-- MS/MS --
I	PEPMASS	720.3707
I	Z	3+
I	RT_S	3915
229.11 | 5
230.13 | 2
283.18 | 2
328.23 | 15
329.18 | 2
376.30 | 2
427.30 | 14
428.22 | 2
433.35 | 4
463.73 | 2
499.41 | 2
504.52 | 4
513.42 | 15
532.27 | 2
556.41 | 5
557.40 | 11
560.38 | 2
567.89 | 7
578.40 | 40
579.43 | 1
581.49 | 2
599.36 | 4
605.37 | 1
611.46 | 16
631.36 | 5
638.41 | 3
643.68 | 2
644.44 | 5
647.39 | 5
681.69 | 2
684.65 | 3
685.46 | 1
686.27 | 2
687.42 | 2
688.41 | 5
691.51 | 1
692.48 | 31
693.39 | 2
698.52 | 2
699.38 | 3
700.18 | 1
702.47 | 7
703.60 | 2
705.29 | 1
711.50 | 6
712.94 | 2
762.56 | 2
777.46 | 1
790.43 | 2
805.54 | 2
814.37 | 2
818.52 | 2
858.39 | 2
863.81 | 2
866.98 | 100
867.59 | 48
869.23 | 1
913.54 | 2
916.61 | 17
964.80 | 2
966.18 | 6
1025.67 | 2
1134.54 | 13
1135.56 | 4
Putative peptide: DLVVPGSK(+229.16)PSGNDSC(+57.02)ELR
Reliability: fairly high
Elemental formula: C87[13C]4H152N25[15N]O32S | Intensity explained: 57% | Bond coverage: 6 of 17 | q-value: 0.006 | From protein: Dual specificity protein kinase TTK (TTK, P33981) | Protein positions: 308-325 | Protein's organism: Homo sapiens
Peak annotations: b2 229.11 | b3 328.23 | b4 427.30 | b4 isotope 428.22 | b8++ 513.42 | y10++ 567.89 | y14+++ 578.40 | b6 581.49 | y15+++ 611.46 | y5-NH3 647.39 | y13++ 818.52 | y14++ 866.98 | y15++ 916.61 | y16++ 966.18 | b8 1025.67 | y10 1134.54 | y10 isotope 1135.56

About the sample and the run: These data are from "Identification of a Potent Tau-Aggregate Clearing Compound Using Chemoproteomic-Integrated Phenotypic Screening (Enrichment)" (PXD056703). The sample was taken from Homo sapiens. Sample conditions: strain: SH-SY5Y; material: cell lysate; extract: streptavidin enrichment of probe-labelled proteins. Proteolysis was carried out with trypsin. Fragmentation was carried out by CID, with Orbitrap Fusion Lumos as the instrument. Fragment m/z values are accurate only to about 0.5.